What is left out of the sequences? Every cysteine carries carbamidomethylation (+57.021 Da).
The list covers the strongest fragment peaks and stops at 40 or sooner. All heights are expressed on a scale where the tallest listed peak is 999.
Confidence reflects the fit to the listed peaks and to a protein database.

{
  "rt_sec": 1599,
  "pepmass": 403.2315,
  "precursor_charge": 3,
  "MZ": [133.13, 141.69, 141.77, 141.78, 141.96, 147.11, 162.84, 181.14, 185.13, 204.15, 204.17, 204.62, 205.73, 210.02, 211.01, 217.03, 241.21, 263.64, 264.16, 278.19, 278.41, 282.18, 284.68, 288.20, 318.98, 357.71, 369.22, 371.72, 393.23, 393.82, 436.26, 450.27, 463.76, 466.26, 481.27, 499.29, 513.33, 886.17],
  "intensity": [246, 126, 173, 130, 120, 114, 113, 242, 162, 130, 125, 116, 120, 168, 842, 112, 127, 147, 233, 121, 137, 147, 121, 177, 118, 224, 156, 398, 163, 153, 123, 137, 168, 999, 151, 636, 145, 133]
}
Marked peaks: 185.13 -> y1; 282.18 -> y2; 466.26 -> y4; 371.72 -> b6(2+); 463.76 -> b8(2+)
Suggested sequence: R[Label:13C(6)15N(4)]R[Label:13C(6)15N(4)]PSPQPSPR[Label:13C(6)15N(4)]
Posterior probability: 30%
Measured neutral mass: 1206.673 Da

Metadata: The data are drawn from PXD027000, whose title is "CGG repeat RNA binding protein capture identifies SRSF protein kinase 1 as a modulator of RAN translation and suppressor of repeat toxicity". Taxon: Homo sapiens. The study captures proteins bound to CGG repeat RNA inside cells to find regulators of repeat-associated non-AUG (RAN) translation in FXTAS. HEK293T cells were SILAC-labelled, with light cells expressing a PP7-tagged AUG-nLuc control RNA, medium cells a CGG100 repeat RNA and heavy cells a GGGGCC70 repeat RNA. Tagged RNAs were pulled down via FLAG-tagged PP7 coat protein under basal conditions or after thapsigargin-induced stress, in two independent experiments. Recorded for this sample: strain: HEK293T; material: cells; extract: FLAG pull-down of PP7-tagged RNA. Digestion of the proteins employed trypsin. Which instrument and fragmentation? Orbitrap Fusion and HCD.